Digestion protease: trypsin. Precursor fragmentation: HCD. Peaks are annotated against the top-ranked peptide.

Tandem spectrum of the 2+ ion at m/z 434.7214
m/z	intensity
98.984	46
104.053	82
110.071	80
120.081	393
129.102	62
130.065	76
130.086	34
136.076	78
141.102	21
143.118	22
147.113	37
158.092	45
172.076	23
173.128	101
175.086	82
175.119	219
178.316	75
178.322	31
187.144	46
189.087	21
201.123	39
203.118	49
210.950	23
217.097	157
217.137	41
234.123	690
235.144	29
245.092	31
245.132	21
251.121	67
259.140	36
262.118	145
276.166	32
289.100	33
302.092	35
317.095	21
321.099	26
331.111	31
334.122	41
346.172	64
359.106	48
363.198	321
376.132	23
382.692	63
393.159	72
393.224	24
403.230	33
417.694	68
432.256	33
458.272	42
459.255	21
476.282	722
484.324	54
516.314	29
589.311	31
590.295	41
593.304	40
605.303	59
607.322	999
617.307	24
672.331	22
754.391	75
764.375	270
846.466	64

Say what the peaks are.
immonium M 104.05
immonium F 120.08
y1-NH3 158.09
int(VT-CO) 173.13
y1 175.12
int(VT) 201.12
a2 234.12
b2-NH3 245.09
y2-NH3 259.14
b2 262.12
y2 276.17
b3-NH3 376.13
b3 393.16
y4-H2O 458.27
y4-NH3 459.26
y4 476.28
y5-H2O 589.31
y5-NH3 590.30
y5 607.32
y6 754.39

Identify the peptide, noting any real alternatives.
NFMVTTR
Probability correct: 99%

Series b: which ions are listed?
b2 and b3.

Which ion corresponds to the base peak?
Peak m/z 607.322 -> y5: the last 5 residues (MVTTR), charge 1+.

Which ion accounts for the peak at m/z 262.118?
The peak at m/z 262.118 is assigned to b2, which represents the first 2 residues (NF), charge 1+.